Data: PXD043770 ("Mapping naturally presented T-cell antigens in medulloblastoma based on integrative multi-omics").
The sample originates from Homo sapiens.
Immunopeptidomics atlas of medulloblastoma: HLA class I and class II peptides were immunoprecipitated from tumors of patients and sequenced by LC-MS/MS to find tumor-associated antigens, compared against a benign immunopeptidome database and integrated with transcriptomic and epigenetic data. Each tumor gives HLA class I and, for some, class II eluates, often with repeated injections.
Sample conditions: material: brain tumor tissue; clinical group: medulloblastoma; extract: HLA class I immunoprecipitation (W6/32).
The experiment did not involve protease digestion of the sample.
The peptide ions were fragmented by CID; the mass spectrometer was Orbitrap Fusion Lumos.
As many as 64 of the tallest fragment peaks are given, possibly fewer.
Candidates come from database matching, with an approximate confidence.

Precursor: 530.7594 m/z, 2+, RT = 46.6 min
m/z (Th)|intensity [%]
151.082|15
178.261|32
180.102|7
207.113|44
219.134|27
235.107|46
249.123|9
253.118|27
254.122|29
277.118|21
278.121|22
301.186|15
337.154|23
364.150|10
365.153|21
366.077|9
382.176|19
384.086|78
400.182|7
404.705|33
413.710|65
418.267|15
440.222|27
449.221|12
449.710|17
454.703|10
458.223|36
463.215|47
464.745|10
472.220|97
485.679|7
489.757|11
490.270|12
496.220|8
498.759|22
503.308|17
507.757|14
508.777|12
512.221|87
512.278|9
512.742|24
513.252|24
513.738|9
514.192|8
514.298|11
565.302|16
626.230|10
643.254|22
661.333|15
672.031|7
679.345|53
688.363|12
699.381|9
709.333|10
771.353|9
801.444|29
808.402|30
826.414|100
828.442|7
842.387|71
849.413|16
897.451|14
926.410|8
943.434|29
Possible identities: {"YAFNM(+15.99)KATV": "99%"}
Mods: oxidation on M5 | Elemental formula: C48H73N11O14S | Calculated mass: 1059.5059 Da | Cleavages seen: 8 of 8 | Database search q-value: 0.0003 | Taxon: Homo sapiens
Assignments: a2 (207.113); y2 (219.134); b2 (235.107); int KAT (301.186); b3 (382.176); y7-H2O^2 (404.705); y7^2 (413.710); y4 (418.267); y8-H2O^2 (440.222); b8-H2O^2 (463.215); b8^2 (472.220); b4 (496.220); precursor-CH4SO^2 (498.759); y5 (565.302); b5-NH3 (626.230); b5 (643.254); y6-H2O (661.333); y6 (679.345); b6 (771.353); y7-H2O (808.402); y7 (826.414); b7 (842.387); y8 (897.451); b8-NH3 (926.410); b8 (943.434)